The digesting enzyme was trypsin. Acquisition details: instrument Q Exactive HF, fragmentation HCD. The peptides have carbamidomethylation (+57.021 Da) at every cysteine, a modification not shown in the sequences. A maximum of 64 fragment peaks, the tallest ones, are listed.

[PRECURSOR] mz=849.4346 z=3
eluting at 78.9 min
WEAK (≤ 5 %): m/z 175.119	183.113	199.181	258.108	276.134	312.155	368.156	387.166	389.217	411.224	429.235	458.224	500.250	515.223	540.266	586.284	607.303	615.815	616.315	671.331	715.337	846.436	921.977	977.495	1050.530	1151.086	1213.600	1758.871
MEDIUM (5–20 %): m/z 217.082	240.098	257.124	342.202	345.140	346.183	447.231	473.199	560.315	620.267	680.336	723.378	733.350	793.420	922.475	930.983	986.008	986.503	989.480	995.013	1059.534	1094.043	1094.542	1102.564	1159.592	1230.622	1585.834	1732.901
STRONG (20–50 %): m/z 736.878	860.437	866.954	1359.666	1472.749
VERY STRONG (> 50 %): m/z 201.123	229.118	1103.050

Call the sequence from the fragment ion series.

The neutral mass is 2545.282 Da for the 3+ precursor at m/z 849.4346.

The y series is read from the C-terminus and starts from water plus a proton (19.018):
y1 175.119: +156.101 = R
y? 346.183: +171.064 = maybe G + N; order not shown
y? 447.231: +101.048 = T
y? 560.315: +113.084 = L/I
y? 723.378: +163.063 = Y
y? 860.437: +137.059 = H
y? 989.480: +129.043 = E
y? 1102.564: +113.084 = L/I
y? 1230.622: +128.058 = Q
y? 1359.666: +129.044 = E
y? 1472.749: +113.083 = L/I
y? 1585.834: +113.085 = L/I
y? 1732.901: +147.067 = F
Interval from the last y ion to the full peptide (MH+): 813.39 = an open gap

b ladder, read from the N-terminal end, beginning with a proton (1.007):
b2 229.118: +228.111 = maybe D + L/I, or E + V, or M + P; order not shown
b3 342.202: +113.084 = L/I
b4 429.235: +87.033 = S

Across the two ladders, b 429.235 to the complement of y 1732.901: 385.16 = an open gap

These singly charged ions give only part of the sequence: <228.111>LS<385.16>FLLEQLEHYLT<171.064>R. I and L are not distinguished.

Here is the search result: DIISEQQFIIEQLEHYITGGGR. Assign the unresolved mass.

The gap of 228.111 is DI, calculated 228.111.
The gap of 385.16 is EQQ, calculated 385.160.
The gap of 171.064 is GGG, calculated 171.064.
Its calculated mass is 2545.281 Da, and the precursor gives 2545.282.

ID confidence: confident, 99%
Fragment ions: a(2) at 201.123; b(2) at 229.118; y(19)++ at 1103.050; y(13) at 1472.749; y(15)++ at 866.954; y(12) at 1359.666; y(8) at 860.437; y(13)++ at 736.878; y(14)++ at 793.420; y(5) at 447.231; y(9) at 989.480; y(17)-NH3++ at 986.503; y(16)++ at 930.983; y(7) at 723.378; y(20)++ at 1159.592; b(3) at 342.202; y(10) at 1102.564; y(11) at 1230.622; y(17)++ at 995.013; y(18)++ at 1059.534; y(6) at 560.315; y(14) at 1585.834; y(19)-NH3++ at 1094.542; y(16)-NH3++ at 922.475; y(12)++ at 680.336; y(4) at 346.183; y(15) at 1732.901; internal SEQQ at 473.199; internal QQ at 257.124; internal SEQ at 345.140; internal EQ-H2O at 240.098; y(17)-H2O++ at 986.008; internal SE at 217.082; y(19)-H2O++ at 1094.043; b(4)-H2O at 411.224; b(4) at 429.235; b(17)++ at 1050.530; y(16)-H2O++ at 921.977; internal EQ at 258.108; y(11)-NH3++ at 607.303; b(5)-H2O at 540.266; y(20)-NH3++ at 1151.086; internal QFI at 389.217; internal QF at 276.134; y(11)-NH3 at 1213.600; internal ISEQ at 458.224; y(12)-H2O++ at 671.331; y(11)++ isotope at 616.315; y(11)++ at 615.815; y(1) at 175.119